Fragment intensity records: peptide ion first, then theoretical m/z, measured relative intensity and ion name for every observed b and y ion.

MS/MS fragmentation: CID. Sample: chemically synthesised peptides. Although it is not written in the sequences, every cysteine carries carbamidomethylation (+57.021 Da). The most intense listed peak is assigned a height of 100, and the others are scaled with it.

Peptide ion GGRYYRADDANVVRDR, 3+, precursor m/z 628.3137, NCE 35
271.151: 1 b(3), 377.193: 2 b(6)^2+, 415.236: 10 y(7)^2+, 434.215: 4 b(4), 470.225: 100 b(8)^2+, 472.749: 12 y(8)^2+, 527.739: 50 b(9)^2+, 545.315: 1 y(4)
563.257: 1 b(10)^2+, 597.278: 10 b(5), 620.279: 1 b(11)^2+, 669.813: 1 b(12)^2+, 719.347: 2 b(13)^2+, 797.398: 4 b(14)^2+, 806.895: 4 y(13)^2+, 824.416: 1 b(7)
829.464: 7 y(7), 854.911: 99 b(15)^2+, 939.443: 16 b(8), 944.491: 10 y(8), 1054.470: 5 b(9)

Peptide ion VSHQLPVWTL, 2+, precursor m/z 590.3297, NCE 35
187.108: 2 b(2), 233.150: 22 y(2), 324.167: 2 b(3), 419.229: 26 y(3), 452.225: 6 b(4), 474.259: 19 b(8)^2+, 497.279: 4 y(8)^2+, 518.297: 4 y(4)
524.782: 100 b(9)^2+, 540.795: 11 y(9)^2+, 565.309: 62 b(5), 615.350: 53 y(5), 662.362: 3 b(6), 728.434: 4 y(6), 761.430: 59 b(7), 856.493: 1 y(7)
947.510: 65 b(8), 1048.557: 5 b(9)

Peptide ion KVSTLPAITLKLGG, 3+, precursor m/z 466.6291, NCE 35
228.171: 3 b(2), 244.166: 1 y(5)^2+, 246.145: 4 y(3), 294.689: 34 y(6)^2+, 313.697: 17 b(6)^2+, 315.203: 1 b(3), 349.216: 18 b(7)^2+, 351.231: 31 y(7)^2+
374.240: 30 y(4), 386.750: 5 y(8)^2+, 405.758: 42 b(8)^2+, 416.250: 19 b(4), 435.276: 62 y(9)^2+, 456.282: 31 b(9)^2+, 487.324: 51 y(5), 512.824: 9 b(10)^2+
529.334: 43 b(5), 542.342: 5 y(11)^2+, 576.871: 60 b(11)^2+, 585.858: 5 y(12)^2+, 588.372: 100 y(6), 626.387: 13 b(6), 633.413: 34 b(12)^2+, 635.392: 5 y(13)^2+
661.924: 13 b(13)^2+, 697.424: 58 b(7), 701.456: 12 y(7), 772.493: 3 y(8), 810.508: 14 b(8)

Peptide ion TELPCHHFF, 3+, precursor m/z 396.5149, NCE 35
166.086: 6 y(1), 225.610: 2 y(3)^2+, 231.098: 20 b(2), 313.155: 12 y(2), 344.182: 2 b(3), 374.155: 4 y(5)^2+, 422.682: 18 y(6)^2+, 438.195: 4 b(7)^2+
450.214: 1 y(3), 479.224: 100 y(7)^2+, 511.729: 7 b(8)^2+, 543.745: 20 y(8)^2+, 587.273: 1 y(4)

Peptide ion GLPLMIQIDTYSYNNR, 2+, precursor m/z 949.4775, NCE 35
381.250: 3 b(4), 403.205: 14 y(3), 512.290: 23 b(5), 566.268: 26 y(4), 625.374: 37 b(6), 637.294: 3 y(10)^2+, 653.300: 100 y(5), 753.433: 29 b(7)
759.356: 3 y(12)^2+, 815.898: 6 y(13)^2+, 816.363: 31 y(6), 866.517: 66 b(8), 917.411: 40 y(7), 920.967: 3 y(15)^2+, 981.544: 14 b(9), 1032.438: 66 y(8)
1082.591: 14 b(10), 1145.522: 40 y(9), 1245.655: 31 b(11), 1273.581: 43 y(10), 1332.687: 9 b(12), 1386.665: 17 y(11), 1517.705: 6 y(12)

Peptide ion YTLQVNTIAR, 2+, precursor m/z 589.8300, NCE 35
175.119: 4 y(1), 246.156: 13 y(2), 265.118: 25 b(2), 359.240: 12 y(3), 378.202: 4 b(3), 401.233: 6 y(7)^2+, 457.775: 96 y(8)^2+, 460.288: 22 y(4)
506.261: 28 b(4), 508.298: 10 y(9)^2+, 574.331: 82 y(5), 605.329: 18 b(5), 673.399: 100 y(6), 719.372: 8 b(6), 801.458: 75 y(7), 820.420: 6 b(7)
914.542: 70 y(8), 933.504: 6 b(8), 1004.541: 6 b(9), 1015.589: 6 y(9)

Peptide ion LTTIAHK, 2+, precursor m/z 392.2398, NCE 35
147.113: 5 y(1), 215.139: 29 b(2), 234.650: 3 y(4)^2+, 284.172: 3 y(2), 285.174: 8 y(5)^2+, 335.698: 13 y(6)^2+, 355.209: 13 y(3), 429.271: 1 b(4)
468.293: 12 y(4), 500.308: 1 b(5), 569.341: 100 y(5), 637.367: 9 b(6), 670.388: 19 y(6)

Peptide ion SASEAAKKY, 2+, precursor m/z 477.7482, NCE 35
159.076: 11 b(2), 182.081: 14 y(1), 246.108: 5 b(3), 290.676: 2 y(5)^2+, 310.176: 17 y(2), 355.198: 2 y(6)^2+, 375.151: 3 b(4), 387.211: 7 b(8)^2+
398.714: 100 y(7)^2+, 434.232: 15 y(8)^2+, 438.271: 9 y(3), 446.188: 5 b(5), 509.308: 14 y(4), 517.225: 7 b(6), 580.345: 28 y(5), 645.320: 3 b(7)
709.388: 12 y(6), 773.415: 22 b(8), 796.420: 29 y(7)

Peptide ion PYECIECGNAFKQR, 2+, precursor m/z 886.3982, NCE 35
261.123: 4 b(2), 303.178: 10 y(2), 390.166: 25 b(3), 431.272: 16 y(3), 490.740: 2 y(8)^2+, 550.197: 26 b(4), 555.261: 2 y(9)^2+, 578.341: 27 y(4)
611.803: 3 y(10)^2+, 649.378: 22 y(5), 663.281: 12 b(5), 691.819: 30 y(11)^2+, 735.313: 1 b(12)^2+, 756.340: 52 y(12)^2+, 763.421: 12 y(6), 792.323: 20 b(6)
799.342: 2 b(13)^2+, 820.442: 55 y(7), 837.872: 36 y(13)^2+, 952.354: 8 b(7), 980.473: 86 y(8), 1009.375: 2 b(8), 1109.516: 100 y(9), 1123.418: 6 b(9)
1194.455: 10 b(10), 1222.600: 28 y(10), 1341.524: 6 b(11), 1382.630: 27 y(11), 1469.619: 8 b(12), 1511.673: 12 y(12), 1597.677: 9 b(13)